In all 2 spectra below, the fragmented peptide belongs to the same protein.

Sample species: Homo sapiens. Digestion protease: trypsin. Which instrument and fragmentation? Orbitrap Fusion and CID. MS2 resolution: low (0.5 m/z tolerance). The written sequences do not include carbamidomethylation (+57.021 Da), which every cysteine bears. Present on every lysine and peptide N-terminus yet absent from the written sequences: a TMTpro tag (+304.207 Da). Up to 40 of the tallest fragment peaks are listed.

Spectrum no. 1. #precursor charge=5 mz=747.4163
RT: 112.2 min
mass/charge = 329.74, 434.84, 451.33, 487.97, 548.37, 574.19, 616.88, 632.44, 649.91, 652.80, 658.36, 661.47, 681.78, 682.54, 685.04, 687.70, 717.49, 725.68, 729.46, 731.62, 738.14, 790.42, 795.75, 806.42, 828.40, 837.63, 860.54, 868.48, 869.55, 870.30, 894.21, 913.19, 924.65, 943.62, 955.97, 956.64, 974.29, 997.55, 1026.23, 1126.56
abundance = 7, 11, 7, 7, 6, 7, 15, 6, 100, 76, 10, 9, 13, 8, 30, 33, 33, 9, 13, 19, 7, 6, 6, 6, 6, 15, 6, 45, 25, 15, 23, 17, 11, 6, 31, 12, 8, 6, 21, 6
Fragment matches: y(5) = 658.36; y(5)++ = 329.74; y(7) +PL = 868.48; y(7)++ = 434.84; y(8) +E = 997.55; y(9) +E = 1126.56; y(11)++ +DK = 837.63; y(12)++ +L = 894.21; y(13)++ +V = 943.62; y(22)+++ = 956.64; b(6)++ = 632.44; b(7)++ +V = 681.78; b(8)++ +V = 731.62; b(10)++ +EE = 860.54; b(11)++ +Q = 924.65; b(12)++ +V = 974.29; b(16)+++ = 913.19; b(17)+++ +E = 955.97; b(19)+++ +PL = 1026.23; y(7) M+1 = 869.55
Candidate peptides:
#1 KEPTQAVVEEQVLDKEEPLPEEQR, 99%

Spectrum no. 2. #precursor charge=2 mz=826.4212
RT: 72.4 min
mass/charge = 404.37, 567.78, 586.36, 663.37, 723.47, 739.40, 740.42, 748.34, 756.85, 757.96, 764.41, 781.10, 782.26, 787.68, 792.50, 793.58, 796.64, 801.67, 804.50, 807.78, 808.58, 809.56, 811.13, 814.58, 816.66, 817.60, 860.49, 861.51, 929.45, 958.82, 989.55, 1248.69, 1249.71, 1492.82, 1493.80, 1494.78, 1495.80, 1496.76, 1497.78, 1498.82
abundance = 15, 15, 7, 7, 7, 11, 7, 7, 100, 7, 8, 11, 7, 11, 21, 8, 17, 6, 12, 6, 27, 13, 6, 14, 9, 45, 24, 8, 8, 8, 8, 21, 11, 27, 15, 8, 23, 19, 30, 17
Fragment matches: y(4) = 586.36; y(5) +H = 723.47; y(6) +H = 860.49; y(7) +E = 989.55; y(9) +CV = 1248.69; b(1) +V = 404.37; b(3) +CV = 663.37; b(4) +E = 792.50; b(5) +H = 929.45; b(9)++ = 739.40; a(4) = 764.41; precursor-H2O++ = 817.60; b(4) M+1 = 793.58; y(6) M+1 = 861.51; y(9) M+1 = 1249.71
Candidate peptides:
#1 VCVEHHTFYR, 99%

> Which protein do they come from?
Band 4.1-like protein 2 (EPB41L2, O43491).

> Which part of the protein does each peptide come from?
KEPTQAVVEEQVLDKEEPLPEEQR (100-123), VCVEHHTFYR (487-496).

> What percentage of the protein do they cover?
Of 1005 residues, they cover 34 (3%).